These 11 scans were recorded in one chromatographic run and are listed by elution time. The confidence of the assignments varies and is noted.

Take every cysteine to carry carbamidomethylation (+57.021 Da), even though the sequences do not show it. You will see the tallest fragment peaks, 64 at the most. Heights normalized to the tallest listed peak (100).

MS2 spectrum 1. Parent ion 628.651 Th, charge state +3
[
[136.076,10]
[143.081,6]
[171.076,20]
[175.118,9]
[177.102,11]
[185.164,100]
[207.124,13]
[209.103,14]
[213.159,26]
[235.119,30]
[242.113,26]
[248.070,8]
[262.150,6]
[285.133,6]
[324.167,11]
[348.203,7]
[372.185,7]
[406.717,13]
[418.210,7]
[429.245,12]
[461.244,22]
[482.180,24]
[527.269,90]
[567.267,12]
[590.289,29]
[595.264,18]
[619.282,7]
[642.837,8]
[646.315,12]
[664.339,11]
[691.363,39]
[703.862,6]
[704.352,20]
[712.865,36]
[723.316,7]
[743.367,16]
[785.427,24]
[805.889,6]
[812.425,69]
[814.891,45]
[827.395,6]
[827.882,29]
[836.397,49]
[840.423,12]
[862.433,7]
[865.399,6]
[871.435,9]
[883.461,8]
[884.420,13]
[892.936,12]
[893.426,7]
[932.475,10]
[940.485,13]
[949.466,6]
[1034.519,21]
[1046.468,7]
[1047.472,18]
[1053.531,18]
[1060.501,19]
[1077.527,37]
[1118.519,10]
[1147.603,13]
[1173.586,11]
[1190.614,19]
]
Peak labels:
ion	m/z
y1 +R	175.118
y2 +S	262.150
y4 +AQ	461.244
y5 +E	590.289
y7 +TK(carb)	862.433
y8 +S	949.466
y10 +GA	1077.527
y11 +L	1190.614
y12++ +H	664.339
y13++ +P	712.865
y15++ +SC	836.397
y16++ +I	892.936
b2 +VI	213.159
y10-NH3	1060.501
y11-NH3	1173.586
y13-H2O++	703.862
y13-NH3++	704.352
y15-H2O++	827.395
y15-NH3++	827.882
y16-NH3++	884.420
a2	185.164
int. PH-CO	207.124
int. PH	235.119
int. SC	248.070
int. PHL	348.203
int. K(carb)EA	372.185
int. SCPH	482.180
Matches: {"VISCPHLGASTK(carb)EAQSR": "80%", "anything else": "20%"}

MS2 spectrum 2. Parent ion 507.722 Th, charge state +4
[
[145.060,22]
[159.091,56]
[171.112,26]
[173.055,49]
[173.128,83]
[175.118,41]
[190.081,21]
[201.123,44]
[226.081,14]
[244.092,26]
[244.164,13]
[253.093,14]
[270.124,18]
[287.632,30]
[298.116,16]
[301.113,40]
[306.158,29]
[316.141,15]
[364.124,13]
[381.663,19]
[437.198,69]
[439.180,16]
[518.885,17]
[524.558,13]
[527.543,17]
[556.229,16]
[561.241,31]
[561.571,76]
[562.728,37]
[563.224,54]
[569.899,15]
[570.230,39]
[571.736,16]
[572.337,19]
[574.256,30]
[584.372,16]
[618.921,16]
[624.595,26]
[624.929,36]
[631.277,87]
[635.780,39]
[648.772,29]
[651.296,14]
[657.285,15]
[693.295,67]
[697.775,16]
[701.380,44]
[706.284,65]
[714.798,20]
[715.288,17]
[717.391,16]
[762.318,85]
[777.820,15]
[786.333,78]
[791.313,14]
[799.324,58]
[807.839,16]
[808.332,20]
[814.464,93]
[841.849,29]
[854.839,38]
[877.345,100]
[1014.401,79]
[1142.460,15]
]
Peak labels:
ion	m/z
y1 +R	175.118
y2 +M	306.158
y3 +M	437.198
y4 +H	574.256
y4++	287.632
y5 +G	631.277
y5++	316.141
y6 +M	762.318
y6++	381.663
y7 +D	877.345
y7++	439.180
y8 +H	1014.401
y9 +Q	1142.460
y9++	571.736
y10++ +K(carb)	657.285
y11++ +D	714.798
y12++ +W	807.839
b2 +IG	171.112
y9-H2O++	562.728
y9-NH3++	563.224
y10-NH3++	648.772
y11-NH3++	706.284
y12-NH3++	799.324
int. GD-CO	145.060
int. GD	173.055
int. DQ	244.092
int. HD	253.093
int. GDQ	301.113
imm W	159.091
Matches: {"IGDQWDK(carb)QHDMGHMMR": "65%", "(carb)-IGDQWDKQHDMGHMMR": "10%", "anything else": "25%"}
The peaks do not settle the modification site.

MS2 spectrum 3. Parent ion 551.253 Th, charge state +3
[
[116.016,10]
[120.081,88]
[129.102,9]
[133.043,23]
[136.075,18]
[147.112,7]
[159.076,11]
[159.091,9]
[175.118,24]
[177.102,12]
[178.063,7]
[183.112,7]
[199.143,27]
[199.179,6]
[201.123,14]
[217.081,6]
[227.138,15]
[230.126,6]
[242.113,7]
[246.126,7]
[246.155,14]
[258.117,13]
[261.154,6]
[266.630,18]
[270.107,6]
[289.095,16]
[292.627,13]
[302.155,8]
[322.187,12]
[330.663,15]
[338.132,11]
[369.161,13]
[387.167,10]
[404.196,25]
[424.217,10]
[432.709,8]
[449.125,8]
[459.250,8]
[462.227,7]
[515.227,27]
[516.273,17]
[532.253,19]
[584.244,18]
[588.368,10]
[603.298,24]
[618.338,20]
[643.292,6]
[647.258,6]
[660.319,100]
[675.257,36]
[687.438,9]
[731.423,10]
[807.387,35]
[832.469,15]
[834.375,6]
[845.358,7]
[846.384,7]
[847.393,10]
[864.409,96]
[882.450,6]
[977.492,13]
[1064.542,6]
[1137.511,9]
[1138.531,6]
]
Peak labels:
ion	m/z
y1 +R	175.118
y2 +F	322.187
y3 +H	459.250
y3++	230.126
y5 +SG	603.298
y5++	302.155
y6 +G	660.319
y6++	330.663
y7 +F	807.387
y7++	404.196
y8 +G	864.409
y8++	432.709
y9 +L	977.492
b2 +(+26)-LS	227.138
b3 +C	387.167
b4 +Q	515.227
b5 +C	675.257
b7 +LG	845.358
y6-NH3	643.292
b3-H2O	369.161
a2	199.143
a5	647.258
int. CQ	289.095
int. CQC	449.125
imm F	120.081
imm C(cam)	133.043
Matches: {"(+26)-LSCQCLGFGSGHFR": "90%"}

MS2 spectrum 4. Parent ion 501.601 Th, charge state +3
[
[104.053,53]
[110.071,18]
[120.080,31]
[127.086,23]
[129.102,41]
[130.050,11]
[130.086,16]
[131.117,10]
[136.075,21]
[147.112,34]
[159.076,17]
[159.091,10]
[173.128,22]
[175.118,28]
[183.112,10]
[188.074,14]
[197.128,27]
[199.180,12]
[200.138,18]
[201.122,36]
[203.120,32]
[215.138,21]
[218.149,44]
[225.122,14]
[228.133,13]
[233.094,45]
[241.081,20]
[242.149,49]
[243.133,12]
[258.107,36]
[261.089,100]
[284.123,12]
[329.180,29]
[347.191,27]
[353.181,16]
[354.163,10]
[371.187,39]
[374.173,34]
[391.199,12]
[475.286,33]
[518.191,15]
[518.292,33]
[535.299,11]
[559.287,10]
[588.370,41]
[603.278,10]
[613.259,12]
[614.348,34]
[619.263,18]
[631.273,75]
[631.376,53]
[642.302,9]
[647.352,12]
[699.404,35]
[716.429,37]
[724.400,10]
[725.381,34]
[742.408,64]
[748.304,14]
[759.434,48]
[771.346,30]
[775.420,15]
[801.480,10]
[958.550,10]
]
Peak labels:
ion	m/z
y1 +K	147.112
y2 +A	218.149
y3 +E	347.191
y4 +K(carb)	518.292
y5 +L	631.376
y6 +Q	759.434
b2 +ME	261.089
b3 +I	374.173
b5 +QE	631.273
y1-H2O	129.102
y1-NH3	130.086
y2-H2O	200.138
y2-NH3	201.122
y3-H2O	329.180
y5-NH3	614.348
y6-NH3	742.408
b5-H2O	613.259
a2	233.094
a5	603.278
int. EI-CO	215.138
int. EI-H2O	225.122
int. IQ	242.149
int. EI	243.133
int. QE	258.107
imm M	104.053
Matches: {"MEIQEIQLK(carb)EAK": "80%", "MELQEIQLK(carb)EAK": "10%"}
These differ only by I and L, which have the same mass.

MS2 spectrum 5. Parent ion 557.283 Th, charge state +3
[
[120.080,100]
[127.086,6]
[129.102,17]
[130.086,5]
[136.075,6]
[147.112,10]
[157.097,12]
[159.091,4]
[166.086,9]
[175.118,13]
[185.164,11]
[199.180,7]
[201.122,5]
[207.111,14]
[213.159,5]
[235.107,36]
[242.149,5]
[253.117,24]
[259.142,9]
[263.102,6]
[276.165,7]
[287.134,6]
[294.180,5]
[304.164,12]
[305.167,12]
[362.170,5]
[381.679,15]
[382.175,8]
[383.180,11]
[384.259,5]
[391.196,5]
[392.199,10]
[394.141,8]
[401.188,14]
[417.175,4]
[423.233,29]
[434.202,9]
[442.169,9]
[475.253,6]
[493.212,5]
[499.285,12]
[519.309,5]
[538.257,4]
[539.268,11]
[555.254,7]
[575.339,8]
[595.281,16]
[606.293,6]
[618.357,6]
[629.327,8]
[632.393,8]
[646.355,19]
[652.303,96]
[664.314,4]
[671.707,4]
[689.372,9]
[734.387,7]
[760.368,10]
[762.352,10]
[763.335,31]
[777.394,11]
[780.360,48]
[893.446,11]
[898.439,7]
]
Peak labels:
ion	m/z
y1 +R	175.118
y2 +T	276.165
y3 +F	423.233
y4 +D	538.257
y5 +G	595.281
y6 +G	652.303
y7 +Q	780.360
y8 +I	893.446
b2 +VI	213.159
b3 +K(carb)	384.259
b4 +D	499.285
b5 +F	646.355
b6 +M	777.394
y2-NH3	259.142
y7-H2O	762.352
y7-NH3	763.335
y7-H2O++	381.679
y7-NH3++	382.175
b5-NH3	629.327
b6-NH3	760.368
a2	185.164
a5	618.357
int. DF-CO	235.107
int. IQ	242.149
int. DF	263.102
int. K(carb)D	287.134
int. FMI	392.199
int. DFM	394.141
int. K(carb)DF	434.202
imm F	120.080
Matches: {"VIK(carb)DFMIQGGDFTR": "80%", "(carb)-VIKDFMIQGGDFTR": "5%"}
The peaks do not settle the modification site.

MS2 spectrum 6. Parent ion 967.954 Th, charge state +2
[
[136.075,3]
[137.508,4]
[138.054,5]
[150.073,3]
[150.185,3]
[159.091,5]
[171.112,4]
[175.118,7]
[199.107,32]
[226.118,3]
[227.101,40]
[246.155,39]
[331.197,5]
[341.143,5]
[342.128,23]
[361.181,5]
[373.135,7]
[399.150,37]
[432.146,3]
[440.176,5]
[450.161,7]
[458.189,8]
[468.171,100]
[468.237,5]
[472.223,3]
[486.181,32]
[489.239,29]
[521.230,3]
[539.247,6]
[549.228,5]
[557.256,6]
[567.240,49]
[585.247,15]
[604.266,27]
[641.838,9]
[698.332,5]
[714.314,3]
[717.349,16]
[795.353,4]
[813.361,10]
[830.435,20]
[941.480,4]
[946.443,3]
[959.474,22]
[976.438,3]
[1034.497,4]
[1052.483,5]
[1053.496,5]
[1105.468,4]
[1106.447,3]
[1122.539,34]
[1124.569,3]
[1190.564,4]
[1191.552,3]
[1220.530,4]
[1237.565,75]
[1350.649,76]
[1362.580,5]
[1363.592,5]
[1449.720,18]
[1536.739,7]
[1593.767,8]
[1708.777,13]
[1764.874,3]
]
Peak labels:
ion	m/z
y1 +R	175.118
y2 +A	246.155
y3 +D	361.181
y4 +Q	489.239
y5 +D	604.266
y6 +I	717.349
y7 +L	830.435
y8 +E	959.474
y9 +Y	1122.539
y10 +D	1237.565
y11 +I	1350.649
y12 +V	1449.720
y13 +S	1536.739
y14 +G	1593.767
b2 +(+26)-AE	227.101
b3 +D	342.128
b4 +G	399.150
b5 +S	486.181
b6 +V	585.247
b7 +I	698.332
b8 +D	813.361
b10 +YE	1105.468
y10-NH3	1220.530
b5-H2O	468.171
b6-H2O	567.240
b8-H2O	795.353
a2	199.107
a5	458.189
a6	557.256
imm Y	136.075
Matches: {"(+26)-AEDGSVIDYELIDQDAR": "90%"}

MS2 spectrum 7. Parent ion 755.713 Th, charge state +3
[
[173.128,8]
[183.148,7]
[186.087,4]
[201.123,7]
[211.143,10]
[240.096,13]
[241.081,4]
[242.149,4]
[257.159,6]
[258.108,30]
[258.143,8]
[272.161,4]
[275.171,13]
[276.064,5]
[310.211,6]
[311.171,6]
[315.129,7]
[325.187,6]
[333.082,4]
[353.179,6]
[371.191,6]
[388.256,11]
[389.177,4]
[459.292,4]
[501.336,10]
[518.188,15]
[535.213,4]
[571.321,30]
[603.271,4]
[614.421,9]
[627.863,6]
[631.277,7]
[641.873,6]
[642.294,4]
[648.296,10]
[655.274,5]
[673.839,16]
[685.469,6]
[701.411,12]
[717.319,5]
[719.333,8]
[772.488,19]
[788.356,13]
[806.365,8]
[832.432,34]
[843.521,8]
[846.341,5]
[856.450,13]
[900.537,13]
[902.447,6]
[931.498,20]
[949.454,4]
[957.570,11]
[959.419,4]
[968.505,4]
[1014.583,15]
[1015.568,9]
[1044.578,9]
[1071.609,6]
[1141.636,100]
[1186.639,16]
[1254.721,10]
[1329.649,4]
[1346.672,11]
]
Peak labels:
ion	m/z
y2 +QK	275.171
y3 +I	388.256
y4 +L	501.336
y5 +L	614.421
y7 +SA	772.488
y8 +A	843.521
y9 +G	900.537
y10 +G	957.570
y11 +G	1014.583
y12 +G	1071.609
y13 +N(deam)	1186.639
y14 +C	1346.672
y14++	673.839
b2 +QG	186.087
b3 +E	315.129
b5 +YG	535.213
b6 +L	648.296
b7 +A	719.333
b8 +S	806.365
y2-H2O	257.159
y2-NH3	258.143
y14-NH3	1329.649
b5-NH3	518.188
b6-NH3	631.277
b8-H2O	788.356
int. GLA	242.149
int. LAS	272.161
Matches: {"QGEYGLASICN(deam)GGGGASALLIQK": "90%"}

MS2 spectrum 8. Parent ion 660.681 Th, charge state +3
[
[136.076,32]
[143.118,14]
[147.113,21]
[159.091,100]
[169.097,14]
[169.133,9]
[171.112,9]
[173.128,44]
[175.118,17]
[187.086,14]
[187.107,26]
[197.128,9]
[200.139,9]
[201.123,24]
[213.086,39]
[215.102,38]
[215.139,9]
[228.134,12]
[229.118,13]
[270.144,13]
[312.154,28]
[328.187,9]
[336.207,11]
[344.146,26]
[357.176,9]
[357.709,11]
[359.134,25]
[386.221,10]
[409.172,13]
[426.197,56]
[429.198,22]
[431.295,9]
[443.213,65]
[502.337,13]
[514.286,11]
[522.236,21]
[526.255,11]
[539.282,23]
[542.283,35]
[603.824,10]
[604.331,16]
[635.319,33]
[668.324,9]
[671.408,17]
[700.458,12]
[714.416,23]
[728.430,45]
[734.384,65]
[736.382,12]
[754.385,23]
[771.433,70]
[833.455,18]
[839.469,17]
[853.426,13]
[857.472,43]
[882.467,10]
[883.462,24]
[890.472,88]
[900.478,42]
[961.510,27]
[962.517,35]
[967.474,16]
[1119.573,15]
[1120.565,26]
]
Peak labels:
ion	m/z
y1 +K	147.113
y3 +K(carb)L	431.295
y4 +A	502.337
y6 +PD	714.416
y6++	357.709
y7 +G	771.433
y7++	386.221
y8 +E	900.478
y16++	883.462
b2 +VD	215.102
b3 +I	328.187
b4 +D	443.213
b5 +V	542.283
b8 +PDV	853.426
b9 +N	967.474
y8-H2O	882.467
a2	187.107
a5	514.286
int. DVP	312.154
int. DID	344.146
int. NIE	357.176
int. PDVN	426.197
int. PDVNI	539.282
int. PDVNIE	668.324
Matches: {"VDIDVPDVNIEGPDAK(carb)LK": "90%"}

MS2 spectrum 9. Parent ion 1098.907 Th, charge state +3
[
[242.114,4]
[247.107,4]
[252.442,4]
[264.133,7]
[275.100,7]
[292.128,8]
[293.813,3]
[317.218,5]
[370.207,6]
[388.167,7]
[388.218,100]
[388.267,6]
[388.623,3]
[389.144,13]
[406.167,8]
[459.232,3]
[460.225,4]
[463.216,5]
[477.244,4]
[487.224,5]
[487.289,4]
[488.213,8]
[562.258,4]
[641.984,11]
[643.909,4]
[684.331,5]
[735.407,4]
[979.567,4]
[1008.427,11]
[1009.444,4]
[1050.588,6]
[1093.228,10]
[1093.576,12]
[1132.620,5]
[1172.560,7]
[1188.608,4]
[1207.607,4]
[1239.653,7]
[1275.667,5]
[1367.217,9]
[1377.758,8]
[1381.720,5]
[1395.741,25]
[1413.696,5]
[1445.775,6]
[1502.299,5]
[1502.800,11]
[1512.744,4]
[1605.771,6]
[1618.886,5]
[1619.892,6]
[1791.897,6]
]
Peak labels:
ion	m/z
y3 +AVK	317.218
y9	979.567
y13	1377.758
y15 +LQ	1618.886
y19++	1050.588
y22++ +SQY	1239.653
y25++ +PSA	1367.217
y26++ +G	1395.741
y28++ +NV	1502.299
b2 +QY	292.128
b3 +N	406.167
b5 +VG	562.258
b2-NH3	275.100
b3-H2O	388.167
b3-NH3	389.144
b4-H2O	487.224
b4-NH3	488.213
a2	264.133
prec-NH3+++	1093.228
int. GPS	242.114
y28++ M+1	1502.800
y15 M+1	1619.892
Matches: {"QYNVGPSASQYPLRN(deam)LQPATEYTVSLVAVK": "85%", "QYNVGPSASQYPLRNLQ(deam)PATEYTVSLVAVK": "5%"}
The peaks do not settle the modification site.

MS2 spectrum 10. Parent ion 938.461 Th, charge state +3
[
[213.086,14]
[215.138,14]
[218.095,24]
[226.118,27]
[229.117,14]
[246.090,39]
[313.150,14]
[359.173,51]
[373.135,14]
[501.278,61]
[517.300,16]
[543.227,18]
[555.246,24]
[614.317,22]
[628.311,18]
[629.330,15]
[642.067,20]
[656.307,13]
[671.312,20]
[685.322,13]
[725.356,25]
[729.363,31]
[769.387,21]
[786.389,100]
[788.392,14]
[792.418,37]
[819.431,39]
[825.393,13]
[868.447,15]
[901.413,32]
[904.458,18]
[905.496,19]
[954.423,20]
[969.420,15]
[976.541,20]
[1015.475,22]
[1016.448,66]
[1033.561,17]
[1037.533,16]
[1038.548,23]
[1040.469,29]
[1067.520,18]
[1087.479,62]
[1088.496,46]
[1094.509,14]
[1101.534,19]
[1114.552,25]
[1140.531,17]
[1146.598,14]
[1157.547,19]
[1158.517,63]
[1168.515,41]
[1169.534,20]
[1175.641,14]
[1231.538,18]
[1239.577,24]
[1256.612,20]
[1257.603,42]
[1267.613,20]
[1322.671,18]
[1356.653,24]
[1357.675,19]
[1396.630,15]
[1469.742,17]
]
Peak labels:
ion	m/z
y4	501.278
y6 +PM	729.363
y8 +DG	901.413
y9 +N(deam)	1016.448
y10 +A	1087.479
y11 +A	1158.517
y12 +V	1257.603
y13 +V	1356.653
y14 +L	1469.742
b2 +NM	246.090
b3 +I	359.173
b8	786.389
b12	1231.538
y5-H2O	614.317
y12-H2O	1239.577
b7-H2O	671.312
a2	218.095
int. IT	215.138
int. PQ	226.118
int. LD	229.117
int. AAN(deam)D	373.135
int. PLDGCI	656.307
Matches: {"NMITGTAPLDGCILVVAAN(deam)DGPMPQTR": "99%"}

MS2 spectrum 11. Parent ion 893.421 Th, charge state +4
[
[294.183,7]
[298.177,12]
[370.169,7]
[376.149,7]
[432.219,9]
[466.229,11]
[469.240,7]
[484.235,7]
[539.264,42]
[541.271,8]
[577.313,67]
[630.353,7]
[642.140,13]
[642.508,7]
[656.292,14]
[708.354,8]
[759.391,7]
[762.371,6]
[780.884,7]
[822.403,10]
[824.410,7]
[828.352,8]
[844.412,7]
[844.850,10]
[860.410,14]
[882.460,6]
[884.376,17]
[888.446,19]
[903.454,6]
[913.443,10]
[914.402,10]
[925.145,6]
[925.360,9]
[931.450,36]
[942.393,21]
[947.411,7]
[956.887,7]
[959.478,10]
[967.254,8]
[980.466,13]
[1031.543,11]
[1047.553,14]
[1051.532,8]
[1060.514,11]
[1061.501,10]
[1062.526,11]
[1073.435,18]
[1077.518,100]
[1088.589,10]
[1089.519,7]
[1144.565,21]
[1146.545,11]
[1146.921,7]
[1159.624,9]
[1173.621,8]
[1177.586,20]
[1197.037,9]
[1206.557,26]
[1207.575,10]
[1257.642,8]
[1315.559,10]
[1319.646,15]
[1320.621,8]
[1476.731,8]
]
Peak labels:
ion	m/z
y2 +FK	294.183
y4 +PW	577.313
y5 +M	708.354
y6 +N	822.403
y8 +SA	980.466
y9 +P	1077.518
y9++	539.264
y21++	1197.037
b8	860.410
b9 +A	931.450
b11 +FV	1177.586
b9-H2O	913.443
b10-H2O	1060.514
b10-NH3	1061.501
a9	903.454
int. PIS	298.177
int. PSAN	370.169
Matches: {"IGYNPDTVAFVPISGWNGDNM(ox)LDPSANMPWFK with an M+1 precursor": "65%", "IGYNPDTVAFVP(ox)ISGWNGDNMLDPSANMPWFK with an M+1 precursor": "20%", "anything else": "15%"}
The peaks do not settle the modification site.

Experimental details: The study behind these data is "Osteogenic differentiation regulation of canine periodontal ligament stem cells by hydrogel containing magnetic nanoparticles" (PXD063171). The sample derives from Canis lupus lupus. The study tests whether an injectable silk fibroin hydrogel containing magnetic nanohydroxyapatite and/or osteogenic growth peptide promotes osteogenic differentiation of canine periodontal ligament stem cells. Proteomics of cells cultured with the different hydrogel formulations was used to identify the signalling pathways involved. Sample conditions: material: periodontal ligament stem cells. Proteolysis: trypsin. Analysis was carried out on Q Exactive.